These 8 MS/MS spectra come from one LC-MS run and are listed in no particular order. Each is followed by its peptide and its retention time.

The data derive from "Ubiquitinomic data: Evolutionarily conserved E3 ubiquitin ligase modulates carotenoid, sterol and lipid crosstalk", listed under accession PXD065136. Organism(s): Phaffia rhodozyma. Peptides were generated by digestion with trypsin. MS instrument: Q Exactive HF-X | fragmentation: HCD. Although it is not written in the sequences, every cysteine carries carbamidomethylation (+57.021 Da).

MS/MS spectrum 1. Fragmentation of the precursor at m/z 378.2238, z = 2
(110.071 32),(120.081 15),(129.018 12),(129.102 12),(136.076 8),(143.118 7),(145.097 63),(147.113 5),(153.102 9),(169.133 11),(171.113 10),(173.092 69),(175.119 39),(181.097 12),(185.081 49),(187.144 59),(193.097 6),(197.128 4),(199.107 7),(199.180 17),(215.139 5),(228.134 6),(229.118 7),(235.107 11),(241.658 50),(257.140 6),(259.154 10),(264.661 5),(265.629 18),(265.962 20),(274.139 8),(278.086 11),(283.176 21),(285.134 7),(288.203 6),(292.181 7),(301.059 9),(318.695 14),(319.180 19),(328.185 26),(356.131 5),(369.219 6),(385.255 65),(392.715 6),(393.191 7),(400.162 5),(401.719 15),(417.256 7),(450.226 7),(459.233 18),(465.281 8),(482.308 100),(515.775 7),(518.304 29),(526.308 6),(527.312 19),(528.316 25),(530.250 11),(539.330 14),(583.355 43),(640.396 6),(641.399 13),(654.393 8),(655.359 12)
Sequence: TATPPLR
Reliability: very high, 99%
Fragment assignments:
| m/z | ion |
|---|---|
| 175.119 | y1 |
| 288.203 | y2 |
| 385.255 | y3 |
| 482.308 | y4 |
| 241.658 | y4++ |
| 583.355 | y5 |
| 292.181 | y5++ |
| 654.393 | y6 |
| 173.092 | b2 |
| 274.139 | b3 |
| 465.281 | y4-NH3 |
| 283.176 | y5-H2O++ |
| 318.695 | y6-H2O++ |
| 145.097 | a2 |
| 369.219 | parent-H2O++ |
| 171.113 | TP-CO internal |
| 181.097 | TP-H2O internal |
| 199.107 | TP internal |
tR = 19.2 min

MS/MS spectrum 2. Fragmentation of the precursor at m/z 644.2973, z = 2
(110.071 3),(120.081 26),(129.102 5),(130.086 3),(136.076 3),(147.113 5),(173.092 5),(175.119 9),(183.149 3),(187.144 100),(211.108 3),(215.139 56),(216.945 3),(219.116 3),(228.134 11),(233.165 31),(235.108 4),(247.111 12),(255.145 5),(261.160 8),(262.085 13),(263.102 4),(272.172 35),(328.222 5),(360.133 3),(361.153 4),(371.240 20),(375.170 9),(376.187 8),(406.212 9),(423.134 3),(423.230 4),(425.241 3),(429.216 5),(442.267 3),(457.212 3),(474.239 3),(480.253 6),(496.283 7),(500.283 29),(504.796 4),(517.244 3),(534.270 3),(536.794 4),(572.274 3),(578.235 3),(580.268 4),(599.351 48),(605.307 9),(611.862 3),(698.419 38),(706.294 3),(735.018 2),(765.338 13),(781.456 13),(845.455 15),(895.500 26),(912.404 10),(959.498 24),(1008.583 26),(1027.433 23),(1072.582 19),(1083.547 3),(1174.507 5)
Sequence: LFDFCAQCVK
Reliability: very high, 99%
Fragment assignments:
| m/z | ion |
|---|---|
| 147.113 | y1 |
| 406.212 | y3 |
| 534.270 | y4 |
| 605.307 | y5 |
| 765.338 | y6 |
| 912.404 | y7 |
| 1027.433 | y8 |
| 1174.507 | y9 |
| 261.160 | b2 |
| 376.187 | b3 |
| 129.102 | y1-H2O |
| 130.086 | y1-NH3 |
| 517.244 | y4-NH3 |
| 233.165 | a2 |
| 360.133 | CAQ internal |
| 423.134 | DFC internal |
| 120.081 | immonium F |
Likely co-fragmented peptide: TILNM(+15.99)VVEVPR (2+, m/z 643.86): y1 175.119, b2 215.139, y2 272.172, b3 328.222, y3 371.240, b4 442.267, y4 500.283, y5 599.351, y6 698.419, y7 845.455, y8 959.498, y9 1072.582
tR = 77.3 min

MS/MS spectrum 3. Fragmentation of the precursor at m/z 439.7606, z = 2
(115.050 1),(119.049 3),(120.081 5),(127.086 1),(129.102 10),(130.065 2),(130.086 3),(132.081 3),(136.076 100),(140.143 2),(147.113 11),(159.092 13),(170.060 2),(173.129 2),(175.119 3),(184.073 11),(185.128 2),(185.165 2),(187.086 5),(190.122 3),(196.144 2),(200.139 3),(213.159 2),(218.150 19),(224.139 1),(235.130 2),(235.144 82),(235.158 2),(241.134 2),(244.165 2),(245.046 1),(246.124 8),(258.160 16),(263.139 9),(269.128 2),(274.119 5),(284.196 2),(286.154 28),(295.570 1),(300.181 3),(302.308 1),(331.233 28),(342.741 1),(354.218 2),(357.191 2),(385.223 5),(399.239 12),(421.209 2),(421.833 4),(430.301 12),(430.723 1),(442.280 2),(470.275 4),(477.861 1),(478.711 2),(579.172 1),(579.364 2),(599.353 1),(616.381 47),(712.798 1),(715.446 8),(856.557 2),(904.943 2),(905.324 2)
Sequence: YVWVLAK
Reliability: very high, 99%
Fragment assignments:
| m/z | ion |
|---|---|
| 147.113 | y1 |
| 218.150 | y2 |
| 331.233 | y3 |
| 430.301 | y4 |
| 616.381 | y5 |
| 715.446 | y6 |
| 263.139 | b2 |
| 129.102 | y1-H2O |
| 130.086 | y1-NH3 |
| 200.139 | y2-H2O |
| 599.353 | y5-NH3 |
| 300.181 | y5-NH3++ |
| 235.144 | a2 |
| 185.128 | LA internal |
| 185.165 | VL-CO internal |
| 213.159 | VL internal |
| 258.160 | VW-CO internal |
| 284.196 | VLA internal |
| 286.154 | VW internal |
| 385.223 | VWV internal |
| 399.239 | WVL internal |
| 470.275 | WVLA internal |
| 136.076 | immonium Y |
| 159.092 | immonium W |
tR = 75.7 min

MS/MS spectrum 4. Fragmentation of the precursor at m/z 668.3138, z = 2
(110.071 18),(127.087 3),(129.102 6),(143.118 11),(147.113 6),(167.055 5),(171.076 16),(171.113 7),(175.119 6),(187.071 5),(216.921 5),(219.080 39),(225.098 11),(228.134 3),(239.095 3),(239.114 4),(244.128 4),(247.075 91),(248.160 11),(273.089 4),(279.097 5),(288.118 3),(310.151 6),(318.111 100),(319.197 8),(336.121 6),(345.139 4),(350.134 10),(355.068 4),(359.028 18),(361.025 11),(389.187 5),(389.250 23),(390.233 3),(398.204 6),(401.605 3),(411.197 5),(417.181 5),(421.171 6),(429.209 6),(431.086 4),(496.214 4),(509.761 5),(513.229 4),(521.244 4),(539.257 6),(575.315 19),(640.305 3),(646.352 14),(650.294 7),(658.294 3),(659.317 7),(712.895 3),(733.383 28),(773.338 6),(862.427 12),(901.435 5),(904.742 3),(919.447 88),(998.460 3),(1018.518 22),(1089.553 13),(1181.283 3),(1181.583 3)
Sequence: DMAVGESAGEK(+114.04)K
Reliability: very high, 98%
Fragment assignments:
| m/z | ion |
|---|---|
| 147.113 | y1 |
| 389.250 | y2 |
| 575.315 | y4 |
| 646.352 | y5 |
| 733.383 | y6 |
| 862.427 | y7 |
| 919.447 | y8 |
| 1018.518 | y9 |
| 509.761 | y9++ |
| 1089.553 | y10 |
| 247.075 | b2 |
| 318.111 | b3 |
| 417.181 | b4 |
| 129.102 | y1-H2O |
| 901.435 | y8-H2O |
| 219.080 | a2 |
| 389.187 | a4 |
| 143.118 | AV-CO internal |
| 171.113 | AV internal |
| 187.071 | GE internal |
| 228.134 | AVG internal |
| 288.118 | ESA internal |
| 345.139 | GESA internal |
| 411.197 | GEK(+114.04)-H2O internal |
| 429.209 | GEK(+114.04) internal |
tR = 16.5 min

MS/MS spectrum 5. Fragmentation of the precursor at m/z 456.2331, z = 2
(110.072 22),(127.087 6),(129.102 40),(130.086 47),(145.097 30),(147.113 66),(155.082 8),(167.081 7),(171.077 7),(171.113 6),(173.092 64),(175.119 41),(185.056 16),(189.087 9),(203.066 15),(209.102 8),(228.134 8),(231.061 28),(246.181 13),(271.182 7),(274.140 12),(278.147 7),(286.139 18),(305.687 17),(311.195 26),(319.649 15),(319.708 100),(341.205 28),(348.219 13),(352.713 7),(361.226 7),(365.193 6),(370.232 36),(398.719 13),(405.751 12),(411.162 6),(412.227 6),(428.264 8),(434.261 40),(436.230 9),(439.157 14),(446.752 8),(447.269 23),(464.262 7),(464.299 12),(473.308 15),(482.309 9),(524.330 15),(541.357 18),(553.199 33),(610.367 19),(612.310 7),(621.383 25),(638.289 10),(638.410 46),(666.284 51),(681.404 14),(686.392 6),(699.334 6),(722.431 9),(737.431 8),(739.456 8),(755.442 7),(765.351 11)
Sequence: DDAHNLVK
Reliability: very high, 99%
Fragment assignments:
| m/z | ion |
|---|---|
| 147.113 | y1 |
| 246.181 | y2 |
| 473.308 | y4 |
| 610.367 | y5 |
| 305.687 | y5++ |
| 681.404 | y6 |
| 341.205 | y6++ |
| 398.719 | y7++ |
| 231.061 | b2 |
| 439.157 | b4 |
| 553.199 | b5 |
| 666.284 | b6 |
| 765.351 | b7 |
| 129.102 | y1-H2O |
| 130.086 | y1-NH3 |
| 203.066 | a2 |
| 411.162 | a4 |
| 638.289 | a6 |
| 365.193 | HNL internal |
| 436.230 | AHNL internal |
| 464.262 | HNLV internal |
| 110.072 | immonium H |
tR = 14.2 min

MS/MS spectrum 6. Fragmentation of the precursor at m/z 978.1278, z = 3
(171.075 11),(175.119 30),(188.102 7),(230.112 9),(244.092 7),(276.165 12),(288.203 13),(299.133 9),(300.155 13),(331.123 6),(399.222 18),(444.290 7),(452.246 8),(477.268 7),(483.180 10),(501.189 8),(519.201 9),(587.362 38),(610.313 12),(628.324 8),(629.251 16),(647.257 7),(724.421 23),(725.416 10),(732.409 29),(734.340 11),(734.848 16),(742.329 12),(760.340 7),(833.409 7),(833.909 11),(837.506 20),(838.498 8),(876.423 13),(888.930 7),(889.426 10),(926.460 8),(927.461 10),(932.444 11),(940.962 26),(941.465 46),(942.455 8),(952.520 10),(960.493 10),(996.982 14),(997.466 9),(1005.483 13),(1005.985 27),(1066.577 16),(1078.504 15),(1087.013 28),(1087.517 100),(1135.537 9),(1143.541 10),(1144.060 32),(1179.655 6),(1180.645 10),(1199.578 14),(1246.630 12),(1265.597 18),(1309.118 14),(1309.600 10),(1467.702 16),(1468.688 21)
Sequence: AGTSSDQIYESQNDEQLNDLHGK(+114.04)LR
Reliability: very high, 99%
Fragment assignments:
| m/z | ion |
|---|---|
| 175.119 | y1 |
| 288.203 | y2 |
| 587.362 | y4 |
| 724.421 | y5 |
| 837.506 | y6 |
| 952.520 | y7 |
| 1066.577 | y8 |
| 1179.655 | y9 |
| 833.409 | y13++ |
| 940.962 | y15++ |
| 1005.483 | y16++ |
| 1087.013 | y17++ |
| 1143.541 | y18++ |
| 230.112 | b3 |
| 519.201 | b6 |
| 647.257 | b7 |
| 760.340 | b8 |
| 888.930 | y14-NH3++ |
| 932.444 | y15-NH3++ |
| 996.982 | y16-NH3++ |
| 1078.504 | y17-NH3++ |
| 299.133 | b4-H2O |
| 501.189 | b6-H2O |
| 629.251 | b7-H2O |
| 742.329 | b8-H2O |
| 331.123 | SDQ internal |
| 833.909 | y13++ isotope |
| 889.426 | y14-NH3++ isotope |
| 941.465 | y15++ isotope |
| 1005.985 | y16++ isotope |
tR = 61.8 min

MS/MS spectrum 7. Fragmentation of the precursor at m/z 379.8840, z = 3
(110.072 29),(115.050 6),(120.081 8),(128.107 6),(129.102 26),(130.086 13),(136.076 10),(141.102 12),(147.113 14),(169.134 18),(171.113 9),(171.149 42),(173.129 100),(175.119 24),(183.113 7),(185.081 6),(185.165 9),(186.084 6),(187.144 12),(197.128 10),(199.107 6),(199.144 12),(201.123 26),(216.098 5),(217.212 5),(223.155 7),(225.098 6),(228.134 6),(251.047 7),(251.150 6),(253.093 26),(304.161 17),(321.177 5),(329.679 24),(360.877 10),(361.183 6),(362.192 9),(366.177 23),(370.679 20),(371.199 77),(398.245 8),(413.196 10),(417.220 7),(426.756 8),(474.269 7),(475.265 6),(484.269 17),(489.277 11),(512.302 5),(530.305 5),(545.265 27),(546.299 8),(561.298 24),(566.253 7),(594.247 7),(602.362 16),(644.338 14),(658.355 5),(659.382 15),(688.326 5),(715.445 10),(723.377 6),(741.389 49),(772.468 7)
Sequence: LDHILK(+114.04)ER
Reliability: very high, 99%
Fragment assignments:
| m/z | ion |
|---|---|
| 175.119 | y1 |
| 304.161 | y2 |
| 546.299 | y3 |
| 659.382 | y4 |
| 772.468 | y5 |
| 366.177 | b3 |
| 201.123 | a2 |
| 110.072 | immonium H |
tR = 20.4 min

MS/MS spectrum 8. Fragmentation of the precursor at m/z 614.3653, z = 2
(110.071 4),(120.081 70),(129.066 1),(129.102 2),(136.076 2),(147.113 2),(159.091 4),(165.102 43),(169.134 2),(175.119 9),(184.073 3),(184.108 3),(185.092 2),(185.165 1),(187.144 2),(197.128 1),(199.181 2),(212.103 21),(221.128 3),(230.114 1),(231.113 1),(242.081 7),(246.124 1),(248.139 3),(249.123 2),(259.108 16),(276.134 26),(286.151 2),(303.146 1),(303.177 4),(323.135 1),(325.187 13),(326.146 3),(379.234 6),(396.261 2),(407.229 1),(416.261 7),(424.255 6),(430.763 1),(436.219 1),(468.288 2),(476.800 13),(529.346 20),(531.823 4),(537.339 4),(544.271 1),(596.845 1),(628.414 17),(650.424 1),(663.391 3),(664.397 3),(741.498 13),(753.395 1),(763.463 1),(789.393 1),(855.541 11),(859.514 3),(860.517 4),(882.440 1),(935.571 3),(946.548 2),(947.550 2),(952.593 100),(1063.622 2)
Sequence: FQPNLVILQR
Reliability: very high, 99%
Fragment assignments:
| m/z | ion |
|---|---|
| 175.119 | y1 |
| 303.177 | y2 |
| 416.261 | y3 |
| 529.346 | y4 |
| 628.414 | y5 |
| 741.498 | y6 |
| 855.541 | y7 |
| 952.593 | y8 |
| 476.800 | y8++ |
| 276.134 | b2 |
| 286.151 | y2-NH3 |
| 935.571 | y8-NH3 |
| 468.288 | y8-NH3++ |
| 1063.622 | y9-NH3 |
| 259.108 | b2-NH3 |
| 248.139 | a2 |
| 184.108 | PN-CO internal |
| 212.103 | PN internal |
| 325.187 | PNL internal |
| 424.255 | PNLV internal |
| 537.339 | PNLVI internal |
| 650.424 | PNLVIL internal |
| 120.081 | immonium F |
tR = 82.8 min